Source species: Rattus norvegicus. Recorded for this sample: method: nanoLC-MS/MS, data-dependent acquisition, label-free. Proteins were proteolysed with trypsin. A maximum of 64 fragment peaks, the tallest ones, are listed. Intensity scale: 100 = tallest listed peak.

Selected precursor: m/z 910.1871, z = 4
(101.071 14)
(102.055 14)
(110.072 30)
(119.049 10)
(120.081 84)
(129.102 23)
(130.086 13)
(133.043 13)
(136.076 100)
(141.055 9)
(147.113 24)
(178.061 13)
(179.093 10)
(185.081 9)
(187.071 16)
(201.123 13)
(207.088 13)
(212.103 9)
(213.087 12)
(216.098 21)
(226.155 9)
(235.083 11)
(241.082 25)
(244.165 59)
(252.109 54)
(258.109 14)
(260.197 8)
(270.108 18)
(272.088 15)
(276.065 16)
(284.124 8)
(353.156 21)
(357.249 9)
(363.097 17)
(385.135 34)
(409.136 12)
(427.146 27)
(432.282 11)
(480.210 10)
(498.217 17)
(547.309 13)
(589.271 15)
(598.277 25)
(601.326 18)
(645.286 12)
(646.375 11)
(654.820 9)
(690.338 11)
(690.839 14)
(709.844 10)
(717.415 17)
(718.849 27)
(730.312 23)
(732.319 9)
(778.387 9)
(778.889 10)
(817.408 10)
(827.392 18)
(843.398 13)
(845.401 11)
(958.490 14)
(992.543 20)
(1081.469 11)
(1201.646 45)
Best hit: GH(+57.02)TYVDIHNTIAGFSQSC(+57.02)DLYPGDDLFSLLPK
Estimated confidence: 20%
Could also be: (+57.02)-GHTYVDIHNTIAGFSQSC(+57.02)DLYPGDDLFSLLPK, probability 15%
Labelled peaks for the leading candidate:
- 101.071: immonium Q
- 110.072: immonium H
- 120.081: immonium F
- 129.102: y1-H2O
- 130.086: y1-NH3
- 133.043: immonium C(cam)
- 136.076: immonium Y
- 147.113: y1
- 201.123: internal SL
- 216.098: internal NT
- 226.155: y2-H2O
- 244.165: y2
- 252.109: b2
- 270.108: internal PGD
- 276.065: internal C(+57.02)D
- 353.156: b3
- 357.249: y3
- 363.097: internal SC(+57.02)D
- 385.135: internal PGDD
- 498.217: internal PGDDL
- 589.271: b10-H2O++
- 598.277: b10++
- 601.326: y11++
- 645.286: internal PGDDLF
- 654.820: b11++
- 690.338: b12++
- 690.839: b12++ iso1
- 709.844: b13-H2O++
- 718.849: b13++
- 730.312: b6
- 827.392: b15-NH3++
- 843.398: b7
- 1201.646: y11